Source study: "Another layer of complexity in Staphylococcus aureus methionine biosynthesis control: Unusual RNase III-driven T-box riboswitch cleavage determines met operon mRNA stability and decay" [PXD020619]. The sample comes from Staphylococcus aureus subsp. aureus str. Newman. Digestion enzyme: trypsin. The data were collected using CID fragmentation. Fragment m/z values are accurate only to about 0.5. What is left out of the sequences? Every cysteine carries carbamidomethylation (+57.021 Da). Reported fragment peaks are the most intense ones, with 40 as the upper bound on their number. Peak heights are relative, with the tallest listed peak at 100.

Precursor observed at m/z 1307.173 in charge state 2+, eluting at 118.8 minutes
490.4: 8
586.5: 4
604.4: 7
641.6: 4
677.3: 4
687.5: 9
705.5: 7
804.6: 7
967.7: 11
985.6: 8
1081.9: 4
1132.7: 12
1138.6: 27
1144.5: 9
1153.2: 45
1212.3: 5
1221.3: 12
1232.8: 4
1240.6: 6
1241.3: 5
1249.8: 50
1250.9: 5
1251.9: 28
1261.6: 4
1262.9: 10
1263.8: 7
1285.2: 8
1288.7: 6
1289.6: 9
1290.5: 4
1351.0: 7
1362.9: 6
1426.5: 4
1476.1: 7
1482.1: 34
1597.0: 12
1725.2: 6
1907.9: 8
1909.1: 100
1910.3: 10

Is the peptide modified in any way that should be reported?
Yes, it is modified: a heavy SILAC label on K3 and a heavy SILAC label on R23.

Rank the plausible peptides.
DGK(+8.01)PVVTPSQDMVLGNYYLTLER(+10.01)
Chance of being right: 0.99
Other candidates: -

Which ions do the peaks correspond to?
641.6 -> y5; 804.6 -> y6; 967.7 -> y7; 1081.9 -> y8; 1138.6 -> y9; 1251.9 -> y10; 1351.0 -> y11; 1482.1 -> y12; 1597.0 -> y13; 1725.2 -> y14; 1909.1 -> y16; 1153.2 -> y20++; 1221.3 -> y21++; 1249.8 -> y22++; 604.4 -> b6; 705.5 -> b7; 1132.7 -> b11; 1362.9 -> b13; 1476.1 -> b14; 1144.5 -> y20-H2O++; 1212.3 -> y21-H2O++; 586.5 -> b6-H2O; 687.5 -> b7-H2O; 1910.3 -> y16 isotope